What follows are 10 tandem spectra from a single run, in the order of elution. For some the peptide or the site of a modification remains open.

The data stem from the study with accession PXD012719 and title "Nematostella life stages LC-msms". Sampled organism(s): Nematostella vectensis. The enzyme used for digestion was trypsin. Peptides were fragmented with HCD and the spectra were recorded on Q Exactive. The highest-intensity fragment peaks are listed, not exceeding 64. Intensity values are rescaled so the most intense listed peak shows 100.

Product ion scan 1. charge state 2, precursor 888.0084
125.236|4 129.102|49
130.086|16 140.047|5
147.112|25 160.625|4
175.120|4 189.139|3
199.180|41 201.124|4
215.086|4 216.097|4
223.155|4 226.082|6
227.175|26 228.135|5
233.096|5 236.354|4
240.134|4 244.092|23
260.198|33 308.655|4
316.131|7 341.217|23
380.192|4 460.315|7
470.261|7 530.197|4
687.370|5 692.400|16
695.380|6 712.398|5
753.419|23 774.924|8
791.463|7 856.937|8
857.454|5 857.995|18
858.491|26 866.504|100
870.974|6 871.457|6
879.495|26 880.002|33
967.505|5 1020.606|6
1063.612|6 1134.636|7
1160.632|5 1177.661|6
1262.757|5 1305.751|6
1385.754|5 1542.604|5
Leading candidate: LINEKNTK(carb)VTMTVLK, strong, 85% / anything else, very weak, 15%
Ion assignments: 147.11 y1; 260.20 y2; 460.32 y4; 692.40 y6; 791.46 y7; 1063.61 y9; 1177.66 y10; 1305.75 y11; 774.92 y13++; 227.18 b2; 341.22 b3; 470.26 b4; 712.40 b6; 129.10 y1-H2O; 130.09 y1-NH3; 1160.63 y10-NH3; 199.18 a2; 879.50 p-NH3++; 201.12 VT internal; 215.09 TM-H2O internal; 216.10 NT internal; 226.08 NE-H2O internal; 228.14 IN internal; 233.10 TM internal; 244.09 NE internal; 880.00 p-NH3++ isotope

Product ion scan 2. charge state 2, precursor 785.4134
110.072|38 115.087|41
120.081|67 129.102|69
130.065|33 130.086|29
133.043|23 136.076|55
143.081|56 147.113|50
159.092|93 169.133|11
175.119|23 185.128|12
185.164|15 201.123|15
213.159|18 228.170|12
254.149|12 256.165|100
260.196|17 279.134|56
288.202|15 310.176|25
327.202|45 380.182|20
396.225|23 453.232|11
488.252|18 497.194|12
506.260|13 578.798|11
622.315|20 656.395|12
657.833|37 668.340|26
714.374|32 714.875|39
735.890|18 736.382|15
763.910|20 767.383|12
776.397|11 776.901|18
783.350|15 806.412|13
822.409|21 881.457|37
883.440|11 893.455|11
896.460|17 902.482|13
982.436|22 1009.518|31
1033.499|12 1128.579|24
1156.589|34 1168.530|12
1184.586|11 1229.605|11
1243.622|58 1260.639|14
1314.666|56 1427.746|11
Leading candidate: (carb)-VIASFQGRPNFYK, strong, 90%
Ion assignments: 147.11 y1; 310.18 y2; 668.34 y5; 881.46 y7; 1009.52 y8; 1156.59 y9; 578.80 y9++; 1243.62 y10; 622.32 y10++; 1314.67 y11; 657.83 y11++; 1427.75 y12; 714.37 y12++; 143.08 b1; 256.17 b2; 327.20 b3; 902.48 b8; 1260.64 b11; 129.10 y1-H2O; 130.09 y1-NH3; 396.23 b4-H2O; 115.09 a1; 228.17 a2; 776.90 p-NH3++; 185.13 IA internal; 120.08 immonium F; 136.08 immonium Y; 714.88 y12++ isotope

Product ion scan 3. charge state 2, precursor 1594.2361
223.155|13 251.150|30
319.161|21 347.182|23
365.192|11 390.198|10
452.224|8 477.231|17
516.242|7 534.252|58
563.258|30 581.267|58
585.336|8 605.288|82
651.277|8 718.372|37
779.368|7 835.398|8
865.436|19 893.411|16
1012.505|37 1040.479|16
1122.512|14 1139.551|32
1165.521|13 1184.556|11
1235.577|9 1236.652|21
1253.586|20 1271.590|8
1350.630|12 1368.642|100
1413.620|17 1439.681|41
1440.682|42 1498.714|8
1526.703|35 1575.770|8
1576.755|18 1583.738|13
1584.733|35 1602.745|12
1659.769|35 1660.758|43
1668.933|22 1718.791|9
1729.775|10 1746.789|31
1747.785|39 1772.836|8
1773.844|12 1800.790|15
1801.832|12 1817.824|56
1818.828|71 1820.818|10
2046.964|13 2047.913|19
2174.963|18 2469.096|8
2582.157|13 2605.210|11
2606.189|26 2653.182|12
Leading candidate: HLNSEPTNFVNC(cam)IGYAPSGDFFIAGSADGK selected as M+2, very strong, 99%
Ion assignments: 319.16 y3; 390.20 y4; 477.23 y5; 534.25 y6; 605.29 y7; 718.37 y8; 865.44 y9; 1012.51 y10; 1184.56 y12; 1271.59 y13; 1368.64 y14; 1439.68 y15; 1602.75 y16; 1659.77 y17; 1772.84 y18; 2605.21 y25; 251.15 b2; 365.19 b3; 452.22 b4; 581.27 b5; 779.37 b7; 893.41 b8; 1040.48 b9; 1139.55 b10; 1253.59 b11; 1413.62 b12; 1526.70 b13; 1583.74 b14; 1746.79 b15; 1817.82 b16; 516.24 y6-H2O; 1350.63 y14-H2O; 347.18 b3-H2O; 563.26 b5-H2O; 1122.51 b10-NH3; 1235.58 b11-H2O; 1729.78 b15-NH3; 1800.79 b16-NH3; 223.16 a2; 1498.71 a13; 1718.79 a15; 1584.73 p-NH3++; 651.28 PSGDFF internal; 1440.68 y15 isotope; 1747.79 b15 isotope; 1773.84 y18 isotope; 1818.83 b16 isotope

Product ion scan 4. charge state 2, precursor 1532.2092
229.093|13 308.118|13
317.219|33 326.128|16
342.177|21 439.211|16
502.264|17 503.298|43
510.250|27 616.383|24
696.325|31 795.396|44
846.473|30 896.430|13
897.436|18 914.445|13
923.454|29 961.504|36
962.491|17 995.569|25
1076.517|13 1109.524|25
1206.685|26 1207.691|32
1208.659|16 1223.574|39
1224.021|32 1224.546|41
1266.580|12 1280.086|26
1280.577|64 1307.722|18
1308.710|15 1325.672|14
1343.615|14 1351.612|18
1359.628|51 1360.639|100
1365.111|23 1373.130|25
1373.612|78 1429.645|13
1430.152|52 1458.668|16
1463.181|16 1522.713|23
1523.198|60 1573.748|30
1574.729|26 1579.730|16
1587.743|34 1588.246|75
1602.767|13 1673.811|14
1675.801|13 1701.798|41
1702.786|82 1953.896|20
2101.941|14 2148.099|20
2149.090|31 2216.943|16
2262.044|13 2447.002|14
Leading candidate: HGMLAWVQWNHPN(deam)MPWDDTELWIGK selected as M+1, strong, 90%
Ion assignments: 317.22 y3; 503.30 y4; 616.38 y5; 846.47 y7; 961.50 y8; 1076.52 y9; 1702.79 y14; 1953.90 y16; 1463.18 y24++; 326.13 b3; 439.21 b4; 510.25 b5; 696.33 b6; 795.40 b7; 923.45 b8; 1109.52 b9; 1223.57 b10; 1360.64 b11; 2101.94 b17; 2216.94 b18; 2447.00 b20; 1224.02 b20++; 1280.58 b21++; 1373.61 b22++; 1430.15 b23++; 1458.67 b24++; 1587.74 y13-H2O; 308.12 b3-H2O; 1343.62 b11-NH3; 1365.11 b22-NH3++; 1522.71 p-H2O++; 1523.20 p-NH3++

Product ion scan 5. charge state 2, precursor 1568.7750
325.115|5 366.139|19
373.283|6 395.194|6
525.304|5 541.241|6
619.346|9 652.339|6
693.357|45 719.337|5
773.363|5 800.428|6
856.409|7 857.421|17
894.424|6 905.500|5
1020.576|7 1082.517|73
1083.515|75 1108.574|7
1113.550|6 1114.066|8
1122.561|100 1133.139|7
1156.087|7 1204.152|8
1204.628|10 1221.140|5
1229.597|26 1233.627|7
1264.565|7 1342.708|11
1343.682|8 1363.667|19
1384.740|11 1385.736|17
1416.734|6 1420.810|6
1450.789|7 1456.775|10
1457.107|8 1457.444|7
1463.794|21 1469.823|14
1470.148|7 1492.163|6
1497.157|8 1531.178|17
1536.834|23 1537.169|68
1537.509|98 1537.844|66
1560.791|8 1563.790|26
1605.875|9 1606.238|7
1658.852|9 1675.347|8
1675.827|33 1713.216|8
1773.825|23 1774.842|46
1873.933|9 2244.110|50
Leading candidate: QTVTISGLFAQDVPN(deam)GYLFPEYPSSFQK selected as M+2, weak, 60% / anything else, weak, 40%
Ion assignments: 693.36 y6; 856.41 y7; 1082.52 y9; 1229.60 y10; 1774.84 y15; 1873.93 y16; 525.30 b5-H2O; 1342.71 b13-H2O; 1343.68 b13-NH3; 1083.52 y9 isotope

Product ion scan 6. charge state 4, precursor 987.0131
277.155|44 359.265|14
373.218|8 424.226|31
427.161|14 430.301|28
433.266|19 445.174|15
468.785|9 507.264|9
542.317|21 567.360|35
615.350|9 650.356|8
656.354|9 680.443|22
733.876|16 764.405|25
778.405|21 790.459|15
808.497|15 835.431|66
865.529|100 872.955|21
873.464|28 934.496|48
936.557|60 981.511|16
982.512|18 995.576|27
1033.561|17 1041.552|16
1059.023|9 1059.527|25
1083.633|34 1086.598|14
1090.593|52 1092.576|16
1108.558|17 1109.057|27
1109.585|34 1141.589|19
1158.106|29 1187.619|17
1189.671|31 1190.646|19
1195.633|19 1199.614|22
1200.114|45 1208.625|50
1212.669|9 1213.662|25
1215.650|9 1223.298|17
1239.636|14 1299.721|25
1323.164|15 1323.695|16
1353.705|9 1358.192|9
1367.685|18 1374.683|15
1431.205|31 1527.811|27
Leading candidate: YIFVNWK(carb)M(ox)VEVLAEEAHVVTPMSEFAGQIHAIVK, very weak, 35% / anything else, moderate, 65%
Ion assignments: 359.27 y3; 430.30 y4; 567.36 y5; 680.44 y6; 808.50 y7; 865.53 y8; 433.27 y8++; 936.56 y9; 468.79 y9++; 1083.63 y10; 542.32 y10++; 1212.67 y11; 1299.72 y12; 650.36 y12++; 1527.81 y14; 764.41 y14++; 982.51 y18++; 1041.55 y28+++; 1141.59 y30+++; 277.16 b2; 424.23 b3; 1195.63 y11-NH3; 1358.19 b23-H2O++; 445.17 PMSE internal

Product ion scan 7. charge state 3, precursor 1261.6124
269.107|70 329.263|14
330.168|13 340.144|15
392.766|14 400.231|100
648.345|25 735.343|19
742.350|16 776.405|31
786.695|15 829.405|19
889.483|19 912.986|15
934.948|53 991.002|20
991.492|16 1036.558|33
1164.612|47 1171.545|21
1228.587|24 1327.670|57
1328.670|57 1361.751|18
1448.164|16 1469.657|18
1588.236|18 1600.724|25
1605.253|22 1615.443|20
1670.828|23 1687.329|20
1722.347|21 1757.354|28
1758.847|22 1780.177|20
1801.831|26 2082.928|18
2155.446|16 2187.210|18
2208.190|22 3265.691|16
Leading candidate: MHAAYVRPGGVSQDMPLGLMDDIYQFIQTFPQR selected as M+1, strong, 90%
Ion assignments: 400.23 y3; 648.35 y5; 776.41 y6; 889.48 y7; 1036.56 y8; 1164.61 y9; 1327.67 y10; 1670.83 y13; 1801.83 y14; 1757.35 y31++; 269.11 b2; 340.14 b3; 829.41 b7; 735.34 b14++; 1600.72 b15; 991.00 b19++; 1171.55 b22++; 1328.67 y10 isotope

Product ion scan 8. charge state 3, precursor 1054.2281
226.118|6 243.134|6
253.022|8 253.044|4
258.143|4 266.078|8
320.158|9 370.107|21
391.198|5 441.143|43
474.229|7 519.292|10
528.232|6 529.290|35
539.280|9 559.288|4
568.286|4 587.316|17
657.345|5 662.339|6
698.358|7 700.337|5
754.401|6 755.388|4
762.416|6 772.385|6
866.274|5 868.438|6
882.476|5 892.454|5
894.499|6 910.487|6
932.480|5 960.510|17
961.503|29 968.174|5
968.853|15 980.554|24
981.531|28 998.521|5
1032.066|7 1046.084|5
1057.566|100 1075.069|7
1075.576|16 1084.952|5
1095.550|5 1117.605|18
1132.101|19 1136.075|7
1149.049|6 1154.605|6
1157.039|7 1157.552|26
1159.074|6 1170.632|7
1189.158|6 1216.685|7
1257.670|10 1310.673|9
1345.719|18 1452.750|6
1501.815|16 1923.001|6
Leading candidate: SGLPSVEDLLN(deam)LPFFSSVSLPPTDKPQFK, moderate, 65% / SGLPSVEDLLNLPFFSSVSLPPTDKPQFK selected as M+1, very weak, 25%
Ion assignments for the first candidate: 519.29 y4; 762.42 y6; 960.51 y8; 1057.57 y9; 529.29 y9++; 1170.63 y10; 1257.67 y11; 961.50 y17++; 1075.58 y19++; 1132.10 y20++; 1310.67 y23++; 258.14 b3; 528.23 PSVED internal; 539.28 PPTDK internal

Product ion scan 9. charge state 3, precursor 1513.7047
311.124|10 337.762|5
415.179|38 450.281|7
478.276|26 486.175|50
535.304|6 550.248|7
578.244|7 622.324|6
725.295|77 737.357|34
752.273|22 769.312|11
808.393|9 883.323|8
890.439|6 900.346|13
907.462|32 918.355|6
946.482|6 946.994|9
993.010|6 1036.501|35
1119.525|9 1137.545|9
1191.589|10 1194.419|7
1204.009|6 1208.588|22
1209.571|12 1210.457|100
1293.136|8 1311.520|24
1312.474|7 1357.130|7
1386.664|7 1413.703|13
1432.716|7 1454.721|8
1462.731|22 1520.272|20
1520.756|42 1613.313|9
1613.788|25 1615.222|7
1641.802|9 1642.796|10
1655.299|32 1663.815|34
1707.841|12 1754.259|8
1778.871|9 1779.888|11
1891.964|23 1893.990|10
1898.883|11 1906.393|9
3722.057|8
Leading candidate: NIIHGSDAVETAKEEIALWFKDDELVDWTPC(cam)NNPWMYE selected as M+3, strong, 90%
Ion assignments: 311.12 y2; 725.30 y5; 1210.46 y9; 1311.52 y10; 478.28 b4; 535.30 b5; 622.32 b6; 737.36 b7; 808.39 b8; 907.46 b9; 1036.50 b10; 1137.55 b11; 1208.59 b12; 1707.84 b16; 1778.87 b17; 1891.96 b18; 946.48 b18++; 1462.73 b26++; 1520.27 b27++; 1613.31 b28++; 1663.82 b29++; 1906.39 b33++; 890.44 b9-NH3; 1119.53 b11-H2O; 1655.30 b29-NH3++; 450.28 a4; 415.18 PWM internal; 486.18 PC(cam)NN internal; 578.24 PWMY internal; 769.31 PC(cam)NNPW internal; 1779.89 b17 isotope

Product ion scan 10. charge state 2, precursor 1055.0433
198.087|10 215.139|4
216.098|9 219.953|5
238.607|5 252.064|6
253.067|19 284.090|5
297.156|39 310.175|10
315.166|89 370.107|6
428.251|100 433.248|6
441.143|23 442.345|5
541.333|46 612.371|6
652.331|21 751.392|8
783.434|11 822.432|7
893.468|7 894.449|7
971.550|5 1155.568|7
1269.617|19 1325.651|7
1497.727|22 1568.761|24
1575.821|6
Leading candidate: (carb)-ATVLLADINDFAAVNEVYK, strong, 90%
Ion assignments: 310.18 y2; 652.33 y5; 751.39 y6; 822.43 y7; 893.47 y8; 1155.57 y10; 1269.62 y11; 1497.73 y13; 1568.76 y14; 216.10 b2; 315.17 b3; 428.25 b4; 541.33 b5; 612.37 b6; 198.09 b2-H2O; 297.16 b3-H2O